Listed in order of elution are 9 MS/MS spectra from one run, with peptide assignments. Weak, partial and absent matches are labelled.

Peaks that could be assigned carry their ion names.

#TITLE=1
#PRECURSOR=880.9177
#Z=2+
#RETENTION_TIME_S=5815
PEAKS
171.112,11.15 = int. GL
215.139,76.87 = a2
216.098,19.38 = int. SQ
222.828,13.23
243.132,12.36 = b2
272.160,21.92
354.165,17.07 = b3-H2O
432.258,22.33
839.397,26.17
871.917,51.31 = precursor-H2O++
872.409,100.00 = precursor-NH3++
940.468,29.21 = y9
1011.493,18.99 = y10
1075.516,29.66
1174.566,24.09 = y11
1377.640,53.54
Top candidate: EIESQYASGLVTQGEK with a sodium ion in place of a proton (+21.982 Da) (unlocalised), low, 40% / anything else, low, 60%

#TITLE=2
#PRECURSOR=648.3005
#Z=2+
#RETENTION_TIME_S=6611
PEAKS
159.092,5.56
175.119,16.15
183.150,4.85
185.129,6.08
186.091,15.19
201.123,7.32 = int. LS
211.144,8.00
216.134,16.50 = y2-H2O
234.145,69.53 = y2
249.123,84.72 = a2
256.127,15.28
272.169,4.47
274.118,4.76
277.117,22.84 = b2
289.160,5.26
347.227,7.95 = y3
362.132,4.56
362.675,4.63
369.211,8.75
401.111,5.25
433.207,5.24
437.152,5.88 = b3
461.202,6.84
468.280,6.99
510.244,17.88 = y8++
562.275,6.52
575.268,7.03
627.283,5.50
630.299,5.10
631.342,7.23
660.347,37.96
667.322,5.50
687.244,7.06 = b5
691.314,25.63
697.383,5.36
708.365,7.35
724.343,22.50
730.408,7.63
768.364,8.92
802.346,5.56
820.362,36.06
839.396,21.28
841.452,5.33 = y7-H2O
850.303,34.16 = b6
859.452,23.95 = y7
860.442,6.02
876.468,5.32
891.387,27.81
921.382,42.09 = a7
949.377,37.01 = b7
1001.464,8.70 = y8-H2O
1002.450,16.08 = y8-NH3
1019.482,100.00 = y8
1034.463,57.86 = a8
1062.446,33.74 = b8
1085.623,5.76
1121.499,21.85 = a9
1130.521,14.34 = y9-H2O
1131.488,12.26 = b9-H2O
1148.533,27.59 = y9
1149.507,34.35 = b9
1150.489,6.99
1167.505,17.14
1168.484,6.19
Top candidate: FEC[Carbamidomethyl]EVYVLSK with a sodium ion in place of a proton (+21.982 Da) (unlocalised), fairly high, 90%
Source protein: Elongation factor Tu (tufA, P09591); Protein positions: 308-317; Taxon: Pseudomonas aeruginosa

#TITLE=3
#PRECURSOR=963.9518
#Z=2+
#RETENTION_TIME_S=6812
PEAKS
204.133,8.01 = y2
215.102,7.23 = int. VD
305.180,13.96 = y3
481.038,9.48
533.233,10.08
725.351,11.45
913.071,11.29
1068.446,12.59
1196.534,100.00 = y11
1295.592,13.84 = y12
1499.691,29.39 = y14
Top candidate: AAVDAGFVPNDMQVGQTGK and a sodium ion in place of a proton (+21.982 Da), position not fixed by the fragments, low, 40% / anything else, low, 60%

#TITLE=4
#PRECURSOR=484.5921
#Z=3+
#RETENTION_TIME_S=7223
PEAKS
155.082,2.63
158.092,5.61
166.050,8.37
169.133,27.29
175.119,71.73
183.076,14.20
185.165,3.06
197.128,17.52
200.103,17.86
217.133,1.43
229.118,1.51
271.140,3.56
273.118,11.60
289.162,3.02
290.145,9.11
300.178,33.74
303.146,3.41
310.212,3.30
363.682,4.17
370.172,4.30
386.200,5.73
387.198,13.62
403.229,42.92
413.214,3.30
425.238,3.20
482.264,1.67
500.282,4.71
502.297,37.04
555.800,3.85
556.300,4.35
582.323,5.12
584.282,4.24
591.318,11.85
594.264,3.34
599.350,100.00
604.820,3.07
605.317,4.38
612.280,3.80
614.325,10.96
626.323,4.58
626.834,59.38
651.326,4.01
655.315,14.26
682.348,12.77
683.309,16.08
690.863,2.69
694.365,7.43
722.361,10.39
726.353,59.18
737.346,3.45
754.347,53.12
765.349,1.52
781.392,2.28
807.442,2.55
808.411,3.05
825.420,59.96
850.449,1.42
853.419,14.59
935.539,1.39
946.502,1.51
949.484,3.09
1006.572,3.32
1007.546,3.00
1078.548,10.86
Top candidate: no peptide assigned

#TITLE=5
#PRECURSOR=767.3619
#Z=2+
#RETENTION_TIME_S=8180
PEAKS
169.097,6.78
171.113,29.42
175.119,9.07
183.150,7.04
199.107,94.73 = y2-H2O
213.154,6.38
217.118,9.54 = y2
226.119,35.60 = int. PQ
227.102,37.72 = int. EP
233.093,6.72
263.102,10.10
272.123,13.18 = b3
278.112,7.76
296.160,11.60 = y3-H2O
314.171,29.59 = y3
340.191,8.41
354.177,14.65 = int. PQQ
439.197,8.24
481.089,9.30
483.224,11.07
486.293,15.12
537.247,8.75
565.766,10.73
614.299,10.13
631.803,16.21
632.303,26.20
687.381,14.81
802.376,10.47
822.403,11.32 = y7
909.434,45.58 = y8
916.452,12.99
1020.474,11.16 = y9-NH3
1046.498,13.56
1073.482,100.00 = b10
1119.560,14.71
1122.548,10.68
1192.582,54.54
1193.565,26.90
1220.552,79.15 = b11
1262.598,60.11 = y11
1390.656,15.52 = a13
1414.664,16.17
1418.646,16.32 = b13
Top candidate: AAEPQQSPIEFPTP + a sodium ion in place of a proton (+21.982 Da) (site open), fairly high, 90%
Source protein: LPS-assembly lipoprotein LptE (lptE, Q9HX32); Protein positions: 194-207; Taxon: Pseudomonas aeruginosa

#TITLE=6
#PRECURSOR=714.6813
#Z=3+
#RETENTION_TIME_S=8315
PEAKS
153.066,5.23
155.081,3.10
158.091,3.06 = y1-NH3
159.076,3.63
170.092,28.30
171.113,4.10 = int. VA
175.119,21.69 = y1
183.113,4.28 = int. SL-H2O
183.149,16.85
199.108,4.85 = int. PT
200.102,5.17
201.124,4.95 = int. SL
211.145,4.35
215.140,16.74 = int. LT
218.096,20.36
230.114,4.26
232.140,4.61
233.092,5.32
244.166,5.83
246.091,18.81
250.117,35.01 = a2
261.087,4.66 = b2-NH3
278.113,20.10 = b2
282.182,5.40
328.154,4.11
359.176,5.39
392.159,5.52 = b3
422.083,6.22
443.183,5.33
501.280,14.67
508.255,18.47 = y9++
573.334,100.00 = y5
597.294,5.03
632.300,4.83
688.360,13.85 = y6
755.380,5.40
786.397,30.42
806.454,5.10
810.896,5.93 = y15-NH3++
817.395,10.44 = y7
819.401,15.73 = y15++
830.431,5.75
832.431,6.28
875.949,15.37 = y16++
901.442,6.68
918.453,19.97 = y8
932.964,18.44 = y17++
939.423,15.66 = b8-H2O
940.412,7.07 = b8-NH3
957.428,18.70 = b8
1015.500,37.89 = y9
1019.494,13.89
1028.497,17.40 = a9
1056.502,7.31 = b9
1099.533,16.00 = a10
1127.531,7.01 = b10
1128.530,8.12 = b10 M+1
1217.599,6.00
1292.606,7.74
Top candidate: NYNIESLTVAPTEDPTLSR and a sodium ion in place of a proton (+21.982 Da), position not fixed by the fragments, fairly high, 90%
Source protein: Acetolactate synthase small subunit (ilvH, Q9HVA1); Protein positions: 27-45; Taxon: Pseudomonas aeruginosa

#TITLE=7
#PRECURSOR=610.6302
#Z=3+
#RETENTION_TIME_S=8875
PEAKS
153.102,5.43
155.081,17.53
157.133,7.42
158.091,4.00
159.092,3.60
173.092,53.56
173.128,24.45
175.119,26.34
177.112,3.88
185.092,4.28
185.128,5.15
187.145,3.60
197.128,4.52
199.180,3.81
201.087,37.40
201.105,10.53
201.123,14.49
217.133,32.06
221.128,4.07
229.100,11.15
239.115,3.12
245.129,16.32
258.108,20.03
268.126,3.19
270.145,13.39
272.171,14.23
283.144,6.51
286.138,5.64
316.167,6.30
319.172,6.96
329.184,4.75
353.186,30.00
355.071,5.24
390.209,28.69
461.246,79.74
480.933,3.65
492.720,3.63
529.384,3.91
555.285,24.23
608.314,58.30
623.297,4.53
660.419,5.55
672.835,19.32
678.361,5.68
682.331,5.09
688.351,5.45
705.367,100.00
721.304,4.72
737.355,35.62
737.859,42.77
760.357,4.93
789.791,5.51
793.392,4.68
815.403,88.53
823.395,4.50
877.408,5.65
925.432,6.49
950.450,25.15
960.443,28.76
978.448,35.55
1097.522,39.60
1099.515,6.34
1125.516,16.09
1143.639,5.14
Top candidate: unassigned

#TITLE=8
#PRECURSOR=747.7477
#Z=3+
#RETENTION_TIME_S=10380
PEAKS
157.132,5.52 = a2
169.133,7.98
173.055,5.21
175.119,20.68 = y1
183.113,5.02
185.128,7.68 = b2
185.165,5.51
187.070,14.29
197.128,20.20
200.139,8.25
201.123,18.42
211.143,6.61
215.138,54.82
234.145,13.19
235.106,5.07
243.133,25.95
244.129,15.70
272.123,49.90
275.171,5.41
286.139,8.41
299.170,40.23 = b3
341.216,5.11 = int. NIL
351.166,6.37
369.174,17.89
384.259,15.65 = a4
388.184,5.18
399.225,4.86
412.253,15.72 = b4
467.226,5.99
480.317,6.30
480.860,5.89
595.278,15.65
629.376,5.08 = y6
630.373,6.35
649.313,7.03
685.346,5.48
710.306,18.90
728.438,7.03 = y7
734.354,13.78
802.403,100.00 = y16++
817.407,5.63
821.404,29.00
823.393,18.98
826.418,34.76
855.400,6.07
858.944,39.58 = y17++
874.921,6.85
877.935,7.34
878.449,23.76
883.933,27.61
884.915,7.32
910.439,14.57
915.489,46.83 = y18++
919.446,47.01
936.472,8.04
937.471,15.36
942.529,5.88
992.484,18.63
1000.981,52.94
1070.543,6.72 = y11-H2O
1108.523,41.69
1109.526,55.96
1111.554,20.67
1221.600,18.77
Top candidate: LANILIPVPEAASSDVIQAAAR + a sodium ion in place of a proton (+21.982 Da) (site open), low, 40% / anything else, low, 60%

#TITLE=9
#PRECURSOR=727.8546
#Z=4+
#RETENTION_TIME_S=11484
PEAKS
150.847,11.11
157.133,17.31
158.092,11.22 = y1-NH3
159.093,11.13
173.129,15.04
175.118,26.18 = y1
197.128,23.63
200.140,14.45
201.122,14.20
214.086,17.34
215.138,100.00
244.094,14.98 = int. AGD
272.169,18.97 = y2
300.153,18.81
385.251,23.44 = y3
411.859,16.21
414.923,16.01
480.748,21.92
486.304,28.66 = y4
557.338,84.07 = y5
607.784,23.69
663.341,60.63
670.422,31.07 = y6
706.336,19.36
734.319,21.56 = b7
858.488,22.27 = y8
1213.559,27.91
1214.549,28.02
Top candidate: FM[Oxidation]GPEGVGNSEITAIAGDASEGMLATLPR as its M+1 isotope, fairly high, 85% / anything else, very low, 15%
Mods: oxidation on M2; Source protein: Leucine-, isoleucine-, valine-, threonine-, and alanine-binding protein (braC, P21175); Protein positions: 249-277; Taxon: Pseudomonas aeruginosa

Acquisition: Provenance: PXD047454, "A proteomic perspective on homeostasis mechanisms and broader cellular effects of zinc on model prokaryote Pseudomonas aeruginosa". Sample species: Pseudomonas aeruginosa PAO1. Proteomic study of how zinc availability affects Pseudomonas aeruginosa, comparing cultures grown in M9 minimal medium with or without 14.2 µM added Zn2+. Strain MPAO1 and a cntM knockout unable to make the zinc-complexing metabolite pseudopaline were used, with biological triplicates analysed by both DDA and DIA. Experimental condition: material: cells; medium: M9 minimal medium; time: 16 h (mid-log phase). Protease for the digest: trypsin. Analysis was carried out on Q Exactive.